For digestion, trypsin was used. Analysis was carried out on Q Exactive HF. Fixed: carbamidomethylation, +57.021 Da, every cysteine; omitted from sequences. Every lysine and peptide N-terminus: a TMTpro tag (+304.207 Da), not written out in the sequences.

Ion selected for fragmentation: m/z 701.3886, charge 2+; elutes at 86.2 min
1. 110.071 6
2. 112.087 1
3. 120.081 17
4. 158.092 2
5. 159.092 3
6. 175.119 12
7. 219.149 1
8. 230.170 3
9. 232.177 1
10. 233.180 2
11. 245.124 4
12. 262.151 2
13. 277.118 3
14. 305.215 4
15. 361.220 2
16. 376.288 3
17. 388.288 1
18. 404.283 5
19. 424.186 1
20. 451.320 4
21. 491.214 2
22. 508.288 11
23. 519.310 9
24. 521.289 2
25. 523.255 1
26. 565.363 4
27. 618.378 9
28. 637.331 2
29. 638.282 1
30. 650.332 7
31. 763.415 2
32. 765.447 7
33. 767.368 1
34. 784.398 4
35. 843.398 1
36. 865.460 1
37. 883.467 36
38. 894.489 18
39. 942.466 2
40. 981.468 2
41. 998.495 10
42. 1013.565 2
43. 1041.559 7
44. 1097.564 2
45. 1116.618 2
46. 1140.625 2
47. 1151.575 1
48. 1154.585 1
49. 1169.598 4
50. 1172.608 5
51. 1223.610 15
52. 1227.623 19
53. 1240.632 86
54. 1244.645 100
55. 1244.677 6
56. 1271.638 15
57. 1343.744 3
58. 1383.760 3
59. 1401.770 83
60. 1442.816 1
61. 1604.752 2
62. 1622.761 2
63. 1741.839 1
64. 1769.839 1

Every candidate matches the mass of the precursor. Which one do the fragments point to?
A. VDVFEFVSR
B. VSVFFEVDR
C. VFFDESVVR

A fits best. b and y ions matched: 15 for A, 4 for B and 3 for C.

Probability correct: 0.99
What each peak is:
1401.770,precursor
883.467,y7
894.489,b5
120.081,immonium F
175.119,y1
508.288,y4
998.495,y8
618.378,b3
519.310,b2
765.447,b4
1041.559,b6
404.283,b1
305.215,cleaved tag
245.124,y2-NH3
784.398,y6
376.288,a1
158.092,y1-NH3
262.151,y2
637.331,y5
491.214,int. DVFE
361.220,y3
981.468,y8-NH3
1140.625,b7
1013.565,a6
112.087,immonium R-NH3
424.186,int. FEF
523.255,int. VFEF
865.460,y7-H2O
767.368,y6-NH3